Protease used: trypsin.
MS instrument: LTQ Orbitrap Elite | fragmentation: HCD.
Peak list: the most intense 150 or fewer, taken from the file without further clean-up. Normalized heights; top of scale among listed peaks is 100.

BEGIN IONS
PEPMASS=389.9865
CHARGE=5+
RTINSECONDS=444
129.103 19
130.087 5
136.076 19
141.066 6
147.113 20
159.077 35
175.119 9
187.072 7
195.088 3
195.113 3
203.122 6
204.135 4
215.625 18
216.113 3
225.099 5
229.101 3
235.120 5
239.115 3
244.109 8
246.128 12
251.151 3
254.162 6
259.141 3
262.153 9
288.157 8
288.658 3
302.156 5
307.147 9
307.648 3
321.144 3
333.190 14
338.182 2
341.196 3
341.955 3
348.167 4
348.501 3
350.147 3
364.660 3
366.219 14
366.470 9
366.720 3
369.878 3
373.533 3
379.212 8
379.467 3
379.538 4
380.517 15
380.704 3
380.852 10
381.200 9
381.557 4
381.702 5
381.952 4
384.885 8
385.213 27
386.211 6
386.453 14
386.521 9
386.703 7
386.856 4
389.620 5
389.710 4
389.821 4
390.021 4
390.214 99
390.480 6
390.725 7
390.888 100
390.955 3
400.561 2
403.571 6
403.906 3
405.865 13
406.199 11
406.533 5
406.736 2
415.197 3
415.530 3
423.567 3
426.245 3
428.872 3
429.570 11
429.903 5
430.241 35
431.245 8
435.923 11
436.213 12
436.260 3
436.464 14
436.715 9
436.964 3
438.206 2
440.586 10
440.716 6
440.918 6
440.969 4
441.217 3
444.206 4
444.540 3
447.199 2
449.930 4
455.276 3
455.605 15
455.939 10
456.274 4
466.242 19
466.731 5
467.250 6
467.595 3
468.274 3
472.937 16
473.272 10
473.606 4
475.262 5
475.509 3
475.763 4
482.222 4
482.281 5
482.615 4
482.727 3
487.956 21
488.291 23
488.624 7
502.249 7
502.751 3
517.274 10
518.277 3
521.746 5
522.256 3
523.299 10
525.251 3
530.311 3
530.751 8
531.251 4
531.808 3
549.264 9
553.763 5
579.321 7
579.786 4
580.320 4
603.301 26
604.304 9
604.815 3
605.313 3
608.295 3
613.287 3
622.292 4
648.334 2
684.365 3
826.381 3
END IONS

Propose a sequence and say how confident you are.
DAPRPDHPPHDGHSPASR
Assignment confidence: very strong
Competing matches: -

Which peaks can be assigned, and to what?
159.08: a2
175.12: y1
187.07: b2
215.63: y4++
259.14: y5++
262.15: y2
333.19: y3
350.15: internal PDH
386.52: y11+++
386.86: y11+++ isotope
430.24: y4
431.25: y4 isotope
447.20: internal PDHP
466.24: internal PRPD
467.25: internal PRPD isotope
482.22: y9++
482.73: y9++ isotope
517.27: y5
518.28: y5 isotope
521.75: y10-H2O++
530.75: y10++
531.25: y10++ isotope
603.30: internal PRPDH
604.30: internal PRPDH isotope
826.38: y8